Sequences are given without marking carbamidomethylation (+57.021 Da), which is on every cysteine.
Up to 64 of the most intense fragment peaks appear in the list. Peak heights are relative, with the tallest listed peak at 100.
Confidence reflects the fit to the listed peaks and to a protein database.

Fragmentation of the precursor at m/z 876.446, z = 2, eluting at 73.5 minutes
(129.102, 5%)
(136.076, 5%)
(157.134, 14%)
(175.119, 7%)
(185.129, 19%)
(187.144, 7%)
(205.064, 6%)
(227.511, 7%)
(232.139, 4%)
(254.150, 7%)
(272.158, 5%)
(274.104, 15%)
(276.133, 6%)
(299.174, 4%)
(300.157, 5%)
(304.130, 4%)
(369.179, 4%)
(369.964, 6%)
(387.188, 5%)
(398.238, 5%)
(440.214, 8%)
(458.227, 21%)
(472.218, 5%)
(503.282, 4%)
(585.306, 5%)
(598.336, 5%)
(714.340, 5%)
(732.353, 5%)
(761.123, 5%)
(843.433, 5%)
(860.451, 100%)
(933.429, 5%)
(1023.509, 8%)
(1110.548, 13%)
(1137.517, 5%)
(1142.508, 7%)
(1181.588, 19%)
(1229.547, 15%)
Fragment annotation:
| m/z | ion |
|---|---|
| 129.10 | y1-H2O |
| 136.08 | imm(Y) |
| 157.13 | a2 |
| 185.13 | b2 |
| 254.15 | b3-H2O |
| 272.16 | b3 |
| 274.10 | int SAD |
| 300.16 | int ADI |
| 387.19 | int LSAD |
| 440.21 | b5-H2O |
| 458.23 | b5 |
| 472.22 | int PPYN |
| 503.28 | y4 |
| 585.31 | int PPYNI |
| 732.35 | y13-NH3 2+ |
| 843.43 | y7-NH3 |
| 860.45 | y7 |
| 1023.51 | y8 |
| 1110.55 | y9 |
| 1181.59 | y10 |
Proposed sequence: ALSADIASYPPYNIEK [98%]
Mods: none; Elemental formula: C80H122N18O26; Calculated mass: 1750.8778 Da; Explained intensity: 72%; Backbone bonds with an ion: 8 of 15; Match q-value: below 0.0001; From protein: Heat shock protein Hsp20 (Pden_3646, A1B869); Protein positions: 26-41; Observed mass: 1750.877 Da; Order taken from the database: A1-L2, A4-D5, P10-Y12, N13-K16

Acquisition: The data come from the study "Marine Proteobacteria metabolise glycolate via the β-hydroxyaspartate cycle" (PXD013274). The biological source of the sample is Paracoccus denitrificans PD1222. Recorded for this sample: strain: PD1222; material: cells; time: mid-exponential phase; extract: SDS lysate, tryptic peptides (SP3). Digestion was done with trypsin. Analysis was carried out on Q Exactive.